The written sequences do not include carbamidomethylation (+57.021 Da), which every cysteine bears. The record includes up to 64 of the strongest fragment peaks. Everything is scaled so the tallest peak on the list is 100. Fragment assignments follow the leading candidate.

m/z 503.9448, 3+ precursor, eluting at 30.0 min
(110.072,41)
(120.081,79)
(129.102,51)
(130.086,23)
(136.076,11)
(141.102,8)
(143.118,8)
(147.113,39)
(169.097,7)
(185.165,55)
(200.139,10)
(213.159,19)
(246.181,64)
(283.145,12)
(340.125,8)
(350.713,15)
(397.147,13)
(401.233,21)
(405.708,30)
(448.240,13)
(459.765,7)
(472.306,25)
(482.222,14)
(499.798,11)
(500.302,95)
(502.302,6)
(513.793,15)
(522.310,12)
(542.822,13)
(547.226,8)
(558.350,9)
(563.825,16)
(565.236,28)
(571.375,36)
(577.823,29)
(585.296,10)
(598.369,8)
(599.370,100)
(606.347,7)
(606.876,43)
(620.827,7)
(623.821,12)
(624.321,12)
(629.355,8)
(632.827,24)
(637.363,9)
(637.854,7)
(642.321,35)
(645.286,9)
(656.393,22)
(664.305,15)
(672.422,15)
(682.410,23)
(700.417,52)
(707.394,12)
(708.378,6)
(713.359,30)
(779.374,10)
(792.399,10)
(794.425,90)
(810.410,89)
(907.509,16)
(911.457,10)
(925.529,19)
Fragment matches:
H immonium: 110.072
y1-H2O: 129.102
y1-NH3: 130.086
internal PA-CO: 141.102
y1: 147.113
internal PA: 169.097
y2: 246.181
internal HSD: 340.125
b6++: 350.713
internal GHSD: 397.147
b3: 401.233
y8++: 405.708
y4: 448.240
a4: 472.306
b4: 500.302
internal PAGHSD: 565.236
a5: 571.375
y5: 585.296
b5: 599.370
y12++: 620.827
b12-H2O++: 623.821
b12-H2O++ M+1: 624.321
b12++: 632.827
y6: 642.321
a6: 672.422
b6-H2O: 682.410
b6: 700.417
y7: 713.359
y8-H2O: 792.399
y8: 810.410
y9: 911.457
b9: 925.529
Best hit: RLMVVTPAGHSDVK
Confidence: 0.99
Calculated monoisotopic mass: 1508.8133 Da; Precursor mass error: -0.5 ppm; Share of listed intensity explained: 62%; Bonds covered: 11 of 13; Protein: General transcription factor IIH subunit 4 (GTF2H4, Q92759); Protein positions: 439-452; Taxon: Homo sapiens; Observed mass: 1508.813 Da; Stretches of unproven order: R1-L2, S11-D12

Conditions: Sample: Homo sapiens. Sample details: strain: U2OS; treatment: hydroxyurea; time: 24 h; extract: His10-SUMO-2 conjugate purification (denaturing). Enzyme: trypsin. Fragmentation = HCD.